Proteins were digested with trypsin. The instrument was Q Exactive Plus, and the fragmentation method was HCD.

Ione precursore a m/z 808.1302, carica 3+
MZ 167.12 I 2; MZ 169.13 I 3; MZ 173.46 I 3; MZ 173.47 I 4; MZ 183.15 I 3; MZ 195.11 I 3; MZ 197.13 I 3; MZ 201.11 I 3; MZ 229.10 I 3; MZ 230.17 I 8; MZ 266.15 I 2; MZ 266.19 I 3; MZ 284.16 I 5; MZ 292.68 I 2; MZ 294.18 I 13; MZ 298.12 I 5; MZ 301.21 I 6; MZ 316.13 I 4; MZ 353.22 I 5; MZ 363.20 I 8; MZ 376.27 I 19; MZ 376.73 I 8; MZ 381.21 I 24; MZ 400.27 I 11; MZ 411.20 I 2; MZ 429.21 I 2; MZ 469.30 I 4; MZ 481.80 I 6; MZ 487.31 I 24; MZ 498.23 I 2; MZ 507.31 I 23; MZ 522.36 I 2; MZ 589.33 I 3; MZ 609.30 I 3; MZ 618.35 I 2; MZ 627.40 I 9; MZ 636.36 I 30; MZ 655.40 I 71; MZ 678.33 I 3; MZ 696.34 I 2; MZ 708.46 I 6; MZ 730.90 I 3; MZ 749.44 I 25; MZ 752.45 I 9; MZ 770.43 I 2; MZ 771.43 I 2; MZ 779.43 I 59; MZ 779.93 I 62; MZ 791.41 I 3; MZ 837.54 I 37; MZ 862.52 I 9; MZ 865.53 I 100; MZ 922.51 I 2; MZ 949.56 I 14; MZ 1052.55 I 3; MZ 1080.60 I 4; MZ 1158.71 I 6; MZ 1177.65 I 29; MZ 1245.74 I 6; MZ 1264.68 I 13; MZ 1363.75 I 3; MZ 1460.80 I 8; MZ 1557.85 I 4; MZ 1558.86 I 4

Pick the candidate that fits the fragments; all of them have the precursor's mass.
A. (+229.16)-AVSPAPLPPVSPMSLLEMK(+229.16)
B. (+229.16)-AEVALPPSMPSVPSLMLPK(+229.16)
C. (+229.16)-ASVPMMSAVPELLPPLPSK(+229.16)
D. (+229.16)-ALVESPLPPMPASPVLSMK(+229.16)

(+229.16)-AVSPAPLPPVSPMSLLEMK(+229.16), candidate A. Count the b and y ions that match: 23 for A, 2 for B, 3 for C and 3 for D.

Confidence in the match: high
What each peak is:
internal PP-CO	167.12
internal PV-CO	169.13
internal PP	195.11
internal PV	197.13
internal PM-CO	201.11
internal PM	229.10
intact tag	230.17
internal PAP	266.15
internal VSP	284.16
internal PPV	294.18
internal SPM-H2O	298.12
b_1	301.21
internal SPM	316.13
y_1	376.27
internal PPVS	381.21
b_2	400.27
internal PMSL	429.21
b_3-H2O	469.30
b_3	487.31
y_2	507.31
y_8++	589.33
internal PPVSPM	609.30
y_3-H2O	618.35
a_5	627.40
y_3	636.36
b_5	655.40
y_11++	730.90
y_4	749.44
b_6	752.45
y_12-H2O++	770.43
y_12++	779.43
y_12++ 13C	779.93
a_7	837.54
y_5	862.52
b_7	865.53
y_6	949.56
y_7	1080.60
b_10	1158.71
y_8	1177.65
b_11	1245.74
y_9	1264.68
y_10	1363.75
y_11	1460.80
y_12	1557.85
y_12 13C	1558.86